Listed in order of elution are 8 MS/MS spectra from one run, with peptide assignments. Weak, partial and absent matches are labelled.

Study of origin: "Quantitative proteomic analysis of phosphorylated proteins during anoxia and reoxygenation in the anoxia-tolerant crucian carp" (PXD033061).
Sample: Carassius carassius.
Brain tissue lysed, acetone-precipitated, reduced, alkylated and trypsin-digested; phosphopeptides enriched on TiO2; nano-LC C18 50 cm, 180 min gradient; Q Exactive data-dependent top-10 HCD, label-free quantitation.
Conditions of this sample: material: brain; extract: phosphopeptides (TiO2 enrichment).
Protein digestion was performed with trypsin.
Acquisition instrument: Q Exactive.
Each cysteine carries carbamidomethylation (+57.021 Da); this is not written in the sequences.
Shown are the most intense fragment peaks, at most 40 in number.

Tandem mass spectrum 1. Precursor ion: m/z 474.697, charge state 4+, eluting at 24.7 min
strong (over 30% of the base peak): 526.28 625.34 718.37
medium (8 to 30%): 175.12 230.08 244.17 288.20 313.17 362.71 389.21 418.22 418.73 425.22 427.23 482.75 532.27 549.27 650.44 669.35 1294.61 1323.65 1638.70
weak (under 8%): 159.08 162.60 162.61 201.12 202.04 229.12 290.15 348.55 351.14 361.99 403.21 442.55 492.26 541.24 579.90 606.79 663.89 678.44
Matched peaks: 159.08 b2, 175.12 y1, 201.12 int EV-CO, 229.12 int EV, 290.15 y2, 313.17 y5²⁺, 351.14 b7-H3PO4²⁺, 362.71 y6²⁺, 389.21 y3, 418.22 y7-H2O²⁺, 427.23 y7²⁺, 482.75 y8-H2O²⁺, 526.28 y4, 549.27 y9²⁺, 579.90 y14³⁺, 606.79 y10²⁺, 625.34 y5
Best hit: SAKDS(ph)DDDEEVVHVDR
Confidence: favoured
Competing matches: S(ph)AKDSDDDEEVVHVDR (outside chance)
Positional isomers that this scan does not fully resolve.
Protein: Syntaxin-1B (LOC113119657, A0A6P6RH79)
Observed mass: 1894.759 Da

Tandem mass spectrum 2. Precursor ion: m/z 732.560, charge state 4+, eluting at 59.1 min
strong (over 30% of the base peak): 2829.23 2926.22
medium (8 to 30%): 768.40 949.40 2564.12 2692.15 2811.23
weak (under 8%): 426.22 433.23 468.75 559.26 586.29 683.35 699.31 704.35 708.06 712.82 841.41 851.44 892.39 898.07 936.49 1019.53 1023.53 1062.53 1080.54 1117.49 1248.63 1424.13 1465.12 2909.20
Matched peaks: 704.35 y6, 708.06 precursor-H3PO4⁴⁺, 841.41 y7, 1117.49 y18-H2O²⁺, 2564.12 y21-H3PO4, 2692.15 y22-H3PO4
Best hit: HQS(ph)SREQDDYMRDWTAHSEEIAR
Confidence: outside chance
Competing matches: HQSSREQDDYMRDWT(ph)AHSEEIAR (outside chance); HQSS(ph)REQDDYMRDWTAHSEEIAR (outside chance); HQSSREQDDY(ph)MRDWTAHSEEIAR (outside chance)
Positional isomers that this scan does not fully resolve.
Observed mass: 2926.211 Da

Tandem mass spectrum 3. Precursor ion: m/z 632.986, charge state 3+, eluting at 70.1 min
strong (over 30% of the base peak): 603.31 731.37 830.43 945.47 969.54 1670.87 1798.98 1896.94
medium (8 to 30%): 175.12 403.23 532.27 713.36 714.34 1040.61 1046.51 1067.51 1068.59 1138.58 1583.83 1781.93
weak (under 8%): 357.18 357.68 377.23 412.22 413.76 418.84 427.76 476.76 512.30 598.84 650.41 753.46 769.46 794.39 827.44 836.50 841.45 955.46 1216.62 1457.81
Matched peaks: 175.12 y1, 357.18 y6-H2O²⁺, 377.23 b8-H3PO4²⁺, 403.23 y3, 427.76 b9-H3PO4²⁺, 532.27 y4, 598.84 b12-H3PO4²⁺, 603.31 y5, 713.36 y6-H2O, 714.34 y6-NH3, 731.37 y6, 753.46 b8-H3PO4, 830.43 y7, 945.47 y8, 969.54 b10-H3PO4, 1046.51 y9, 1067.51 b10, 1068.59 b11-H3PO4, 1216.62 y11, 1457.81 y13, 1583.83 y15-H2O, 1670.87 y16-H3PO4, 1896.94 precursor
Best hit: KS(ph)GSKLGLTDVQAELDR
Confidence: uncertain
Competing matches: KSGS(ph)KLGLTDVQAELDR (uncertain)
Positional isomers that this scan does not fully resolve.
Observed mass: 1895.936 Da

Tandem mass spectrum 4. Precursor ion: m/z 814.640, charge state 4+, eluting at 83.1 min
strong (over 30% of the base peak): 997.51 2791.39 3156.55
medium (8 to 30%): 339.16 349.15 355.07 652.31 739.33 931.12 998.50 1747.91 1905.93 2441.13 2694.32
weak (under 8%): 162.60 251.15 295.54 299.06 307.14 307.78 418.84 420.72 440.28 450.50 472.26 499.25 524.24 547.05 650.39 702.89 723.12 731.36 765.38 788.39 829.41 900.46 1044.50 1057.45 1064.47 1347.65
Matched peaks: 251.15 int HL, 499.25 y10²⁺, 829.41 y8, 900.46 y9, 931.12 y28³⁺, 997.51 y10, 1347.65 y27²⁺, 1747.91 y17, 1905.93 y19, 2694.32 y27, 2791.39 y28
Best hit: (ac)-SAS(ph)PPPPAASDHLSAPEPDALKPAGPTPSQSR
Confidence: uncertain
Competing matches: (ac)-S(ph)ASPPPPAASDHLSAPEPDALKPAGPTPSQSR (outside chance)
Positional isomers that this scan does not fully resolve.
Observed mass: 3254.531 Da

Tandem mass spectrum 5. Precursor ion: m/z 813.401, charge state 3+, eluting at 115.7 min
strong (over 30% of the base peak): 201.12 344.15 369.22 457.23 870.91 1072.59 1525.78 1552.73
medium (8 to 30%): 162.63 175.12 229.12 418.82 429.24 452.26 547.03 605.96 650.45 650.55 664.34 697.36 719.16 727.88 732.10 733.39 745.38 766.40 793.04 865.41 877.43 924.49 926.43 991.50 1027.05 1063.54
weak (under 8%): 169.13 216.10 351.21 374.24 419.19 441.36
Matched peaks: 175.12 y1, 201.12 a2, 216.10 int QS, 229.12 b2, 344.15 b3, 351.21 y3-H2O, 369.22 y3, 429.24 a4, 452.26 y4-H3PO4, 457.23 b4, 870.91 y15²⁺, 926.43 y16-NH3²⁺, 1552.73 y13
Best hit: DLDLIQSTPM(ox)ESTLSLKT(ph)PPR
Confidence: favoured
Competing matches: DLDLIQSTPM(ox)ESTLS(ph)LKTPPR (outside chance)
Positional isomers that this scan does not fully resolve.
Protein: Mitochondrial fission factor (LOC113058631, A0A6P6LG34)
Observed mass: 2437.181 Da

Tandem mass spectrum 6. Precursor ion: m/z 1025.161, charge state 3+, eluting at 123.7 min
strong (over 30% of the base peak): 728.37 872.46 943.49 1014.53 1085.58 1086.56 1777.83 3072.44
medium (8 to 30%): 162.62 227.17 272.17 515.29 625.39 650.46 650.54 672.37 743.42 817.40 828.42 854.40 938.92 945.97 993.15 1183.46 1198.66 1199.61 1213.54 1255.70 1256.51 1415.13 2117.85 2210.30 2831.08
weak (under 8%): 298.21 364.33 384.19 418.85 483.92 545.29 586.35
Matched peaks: 672.37 y6, 743.42 y7, 872.46 y8, 943.49 y9, 945.97 b19-H3PO4²⁺, 1014.53 y10, 1085.58 y11, 1198.66 y12, 1777.83 b18-H3PO4
Best hit: S(ph)QSKGSVTQAHLEEAGNAIAAAEAAVQQAR
Confidence: uncertain
Competing matches: none in contention
Observed mass: 3072.461 Da

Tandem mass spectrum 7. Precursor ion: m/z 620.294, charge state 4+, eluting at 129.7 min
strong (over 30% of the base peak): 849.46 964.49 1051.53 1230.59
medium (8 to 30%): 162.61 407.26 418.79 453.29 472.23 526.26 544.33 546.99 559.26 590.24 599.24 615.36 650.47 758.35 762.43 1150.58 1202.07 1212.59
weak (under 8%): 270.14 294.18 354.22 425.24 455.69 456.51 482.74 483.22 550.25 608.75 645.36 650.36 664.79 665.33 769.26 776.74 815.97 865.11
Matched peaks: 294.18 y2, 354.22 b3-H3PO4, 407.26 y3, 425.24 y7²⁺, 453.29 b4-H3PO4, 455.69 b7²⁺, 472.23 b8-H3PO4²⁺, 482.74 y8²⁺, 526.26 y9²⁺, 544.33 y4, 559.26 b10-H3PO4²⁺, 599.24 b10-H2O²⁺, 615.36 y5, 664.79 b11²⁺, 665.33 b12-H3PO4²⁺, 762.43 y6, 849.46 y7, 964.49 y8, 1051.53 y9, 1150.58 y10, 1230.59 b11-H3PO4
Best hit: RKS(ph)VPM(ox)DMSSLVSDSFAHLFK
Confidence: probable
Competing matches: RKS(ph)VPMDM(ox)SSLVSDSFAHLFK (outside chance)
Positional isomers that this scan does not fully resolve.
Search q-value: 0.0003
Protein: Microtubule-associated protein (LOC113053035, A0A6P6KM76)
Observed mass: 2477.147 Da

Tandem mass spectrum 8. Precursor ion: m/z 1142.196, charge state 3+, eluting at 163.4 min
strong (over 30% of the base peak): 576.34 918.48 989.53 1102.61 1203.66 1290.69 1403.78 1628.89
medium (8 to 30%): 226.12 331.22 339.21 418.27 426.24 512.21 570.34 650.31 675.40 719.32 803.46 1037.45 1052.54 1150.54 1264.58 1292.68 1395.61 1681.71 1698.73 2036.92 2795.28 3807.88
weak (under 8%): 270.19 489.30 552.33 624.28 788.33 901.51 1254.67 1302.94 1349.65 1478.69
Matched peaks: 226.12 int PQ, 270.19 b2, 418.27 y4, 426.24 int SPQL, 489.30 y5, 552.33 b5-H3PO4, 576.34 y6, 650.31 b5, 675.40 y7, 719.32 b6-H3PO4, 803.46 y8, 918.48 y9, 989.53 y10, 1037.45 b10-H3PO4, 1102.61 y11, 1150.54 b11-H3PO4, 1203.66 y12, 1264.58 b12-H3PO4, 1290.69 y13, 1395.61 b13-H3PO4, 1403.78 y14, 1628.89 y16, 1698.73 b16-H3PO4, 2036.92 b19-H3PO4
Best hit: RLS(ph)NVS(ph)SSGSINMTDSPQLSTLADQVSASLAK
Confidence: outside chance
Competing matches: RLS(ph)NVSSSGS(ph)INMTDSPQLSTLADQVSASLAK (outside chance); RLS(ph)NVSSS(ph)GSINMTDSPQLSTLADQVSASLAK (outside chance); RLS(ph)NVSS(ph)SGSINMTDSPQLSTLADQVSASLAK (outside chance)
Positional isomers that this scan does not fully resolve.
Observed mass: 3423.566 Da